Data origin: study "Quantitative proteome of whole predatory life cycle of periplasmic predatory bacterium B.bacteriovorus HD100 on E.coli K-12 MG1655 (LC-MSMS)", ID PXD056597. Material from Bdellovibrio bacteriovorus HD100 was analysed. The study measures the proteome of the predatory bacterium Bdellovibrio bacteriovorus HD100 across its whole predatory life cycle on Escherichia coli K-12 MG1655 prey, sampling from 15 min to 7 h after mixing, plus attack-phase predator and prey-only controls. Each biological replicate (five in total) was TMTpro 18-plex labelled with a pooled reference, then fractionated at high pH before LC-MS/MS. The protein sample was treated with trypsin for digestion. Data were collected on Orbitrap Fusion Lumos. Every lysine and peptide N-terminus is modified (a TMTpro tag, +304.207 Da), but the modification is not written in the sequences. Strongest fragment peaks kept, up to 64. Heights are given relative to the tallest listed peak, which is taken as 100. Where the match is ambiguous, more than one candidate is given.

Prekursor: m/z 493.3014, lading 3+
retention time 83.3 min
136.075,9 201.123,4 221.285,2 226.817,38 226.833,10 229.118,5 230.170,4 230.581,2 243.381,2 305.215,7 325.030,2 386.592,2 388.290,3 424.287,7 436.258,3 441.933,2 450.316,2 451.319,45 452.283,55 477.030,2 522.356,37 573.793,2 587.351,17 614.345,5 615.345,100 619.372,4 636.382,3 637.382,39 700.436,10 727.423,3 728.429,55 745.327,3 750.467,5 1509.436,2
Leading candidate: FYLLDAK 60% / FYLIDAK 35%
The I/L forms fit the peaks equally well.
Ion assignments for the first candidate: 136.075 [immonium Y], 201.123 [int. LD-CO], 229.118 [int. LD], 305.215 [whole tag], 424.287 [a1], 451.319 [y1], 452.283 [b1], 522.356 [y2], 587.351 [a2], 615.345 [b2], 619.372 [y3-H2O], 637.382 [y3], 700.436 [a3], 728.429 [b3], 750.467 [y4]